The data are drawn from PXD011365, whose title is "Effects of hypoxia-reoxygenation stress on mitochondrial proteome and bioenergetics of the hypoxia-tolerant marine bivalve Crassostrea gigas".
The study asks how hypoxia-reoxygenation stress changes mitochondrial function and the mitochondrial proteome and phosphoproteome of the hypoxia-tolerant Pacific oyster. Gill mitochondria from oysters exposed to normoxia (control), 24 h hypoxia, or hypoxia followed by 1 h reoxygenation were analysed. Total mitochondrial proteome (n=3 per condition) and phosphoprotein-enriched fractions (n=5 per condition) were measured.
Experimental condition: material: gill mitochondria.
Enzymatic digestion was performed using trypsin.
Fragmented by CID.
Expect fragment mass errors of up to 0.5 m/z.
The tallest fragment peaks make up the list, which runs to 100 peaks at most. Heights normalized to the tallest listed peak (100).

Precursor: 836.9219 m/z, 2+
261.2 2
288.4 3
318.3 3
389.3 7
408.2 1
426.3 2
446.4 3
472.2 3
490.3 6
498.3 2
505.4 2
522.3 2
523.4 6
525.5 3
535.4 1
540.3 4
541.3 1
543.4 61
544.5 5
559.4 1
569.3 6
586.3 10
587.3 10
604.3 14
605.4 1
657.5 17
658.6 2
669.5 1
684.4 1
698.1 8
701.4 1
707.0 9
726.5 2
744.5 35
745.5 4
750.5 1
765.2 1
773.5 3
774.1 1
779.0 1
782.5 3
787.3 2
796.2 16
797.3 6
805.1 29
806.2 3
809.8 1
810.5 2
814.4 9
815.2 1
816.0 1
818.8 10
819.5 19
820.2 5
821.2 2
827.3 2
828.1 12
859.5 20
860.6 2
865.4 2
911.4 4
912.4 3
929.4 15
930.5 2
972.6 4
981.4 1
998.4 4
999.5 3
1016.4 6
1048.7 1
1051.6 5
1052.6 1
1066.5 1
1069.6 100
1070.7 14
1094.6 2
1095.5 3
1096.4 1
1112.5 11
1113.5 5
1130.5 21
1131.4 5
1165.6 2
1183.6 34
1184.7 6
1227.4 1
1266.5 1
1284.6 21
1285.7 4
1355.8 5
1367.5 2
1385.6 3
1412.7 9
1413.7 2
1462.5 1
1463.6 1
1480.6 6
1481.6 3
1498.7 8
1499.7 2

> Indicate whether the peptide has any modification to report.
Yes. Modification entry: oxidation on M1.

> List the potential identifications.
M(ox)LGATNPLDSNPGTIR - 0.99

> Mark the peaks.
* 261.2 = b2
* 288.4 = y2
* 318.3 = b3
* 446.4 = y4
* 472.2 = b5-H2O
* 490.3 = b5
* 543.4 = y5
* 544.5 = y5 isotope
* 586.3 = b6-H2O
* 604.3 = b6
* 605.4 = b6 isotope
* 657.5 = y6
* 658.6 = y6 isotope
* 698.1 = y14-H2O(2+)
* 707.0 = y14(2+)
* 744.5 = y7
* 745.5 = y7 isotope
* 814.4 = b8
* 815.2 = b8 isotope
* 828.1 = prec-H2O(2+)
* 859.5 = y8
* 860.6 = y8 isotope
* 911.4 = b9-H2O
* 929.4 = b9
* 930.5 = b9 isotope
* 972.6 = y9
* 998.4 = b10-H2O
* 1016.4 = b10
* 1051.6 = y10-H2O
* 1069.6 = y10
* 1070.7 = y10 isotope
* 1112.5 = b11-H2O
* 1130.5 = b11
* 1131.4 = b11 isotope
* 1183.6 = y11
* 1184.7 = y11 isotope
* 1284.6 = b13 or y12
* 1355.8 = y13
* 1385.6 = b14
* 1412.7 = y14
* 1413.7 = y14 isotope
* 1498.7 = b15
* 1499.7 = b15 isotope

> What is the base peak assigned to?
The ion y10 gives the peak at m/z 1069.6; it corresponds to the last 10 residues (PLDSNPGTIR), charge 1+.

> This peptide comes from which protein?
Nucleoside diphosphate kinase (CGI_10021159, K1RHA5), residues 91 to 106 (shared; other genes: 1).

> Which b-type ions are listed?
b2, b3, b5, b6, b8, b9, b10, b11, b14 and b15.